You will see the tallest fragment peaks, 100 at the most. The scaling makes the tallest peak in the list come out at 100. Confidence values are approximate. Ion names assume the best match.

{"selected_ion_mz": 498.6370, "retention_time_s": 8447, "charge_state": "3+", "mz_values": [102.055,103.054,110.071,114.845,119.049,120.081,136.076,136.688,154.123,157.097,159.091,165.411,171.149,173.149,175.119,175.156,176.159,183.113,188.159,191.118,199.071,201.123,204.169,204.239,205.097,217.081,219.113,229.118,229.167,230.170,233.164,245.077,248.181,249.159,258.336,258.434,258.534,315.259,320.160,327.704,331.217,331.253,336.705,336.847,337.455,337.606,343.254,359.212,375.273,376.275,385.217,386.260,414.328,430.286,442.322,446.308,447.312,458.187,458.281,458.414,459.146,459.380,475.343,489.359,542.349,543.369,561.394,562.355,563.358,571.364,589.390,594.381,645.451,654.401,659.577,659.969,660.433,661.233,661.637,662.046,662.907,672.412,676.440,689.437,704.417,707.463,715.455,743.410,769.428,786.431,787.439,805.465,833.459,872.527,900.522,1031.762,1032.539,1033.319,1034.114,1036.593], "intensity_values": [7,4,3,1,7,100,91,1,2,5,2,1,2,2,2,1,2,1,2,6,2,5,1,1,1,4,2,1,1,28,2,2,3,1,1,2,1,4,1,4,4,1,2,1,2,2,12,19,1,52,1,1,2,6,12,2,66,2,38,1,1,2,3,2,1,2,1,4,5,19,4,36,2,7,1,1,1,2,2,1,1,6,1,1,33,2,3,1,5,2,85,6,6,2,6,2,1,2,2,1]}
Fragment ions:
376.28 → y1 +K(tmt)
447.31 → y2 +A
594.38 → y3 +F
707.46 → y4 +I
359.21 → b1 +(tmt)-E
458.28 → b2 +V
571.36 → b3 +L
672.41 → b4 +T
787.44 → b5 +D
900.52 → b6 +I
805.47 → y5-NH3
654.40 → b4-H2O
769.43 → b5-H2O
331.22 → a1
430.29 → a2
543.37 → a3
872.53 → a6
191.12 → FA-CO internal
199.07 → TD-H2O internal
201.12 → DI-CO internal
217.08 → TD internal
219.11 → FA internal
229.12 → DI internal
102.06 → imm(E)
120.08 → imm(F)
230.17 → whole tag
Best candidate: (tmt)-EVLTDIFAK(tmt) [secure, 99%]
Modifications: a TMT 6/10/11-plex tag on the N-terminus and a TMT 6/10/11-plex tag on K9
Explained intensity: 64%
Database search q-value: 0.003
Source protein: Mediator of RNA polymerase II transcription subunit 24 (Med24, Q99K74)
Neutral mass: 1492.889 Da

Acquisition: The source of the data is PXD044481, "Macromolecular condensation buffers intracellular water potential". Sample species: Mus musculus. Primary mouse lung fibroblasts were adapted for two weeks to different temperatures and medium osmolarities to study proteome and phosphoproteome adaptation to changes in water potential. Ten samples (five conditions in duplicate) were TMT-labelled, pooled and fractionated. Protease used: trypsin. Instrument used: Q Exactive. Fragmentation used: HCD.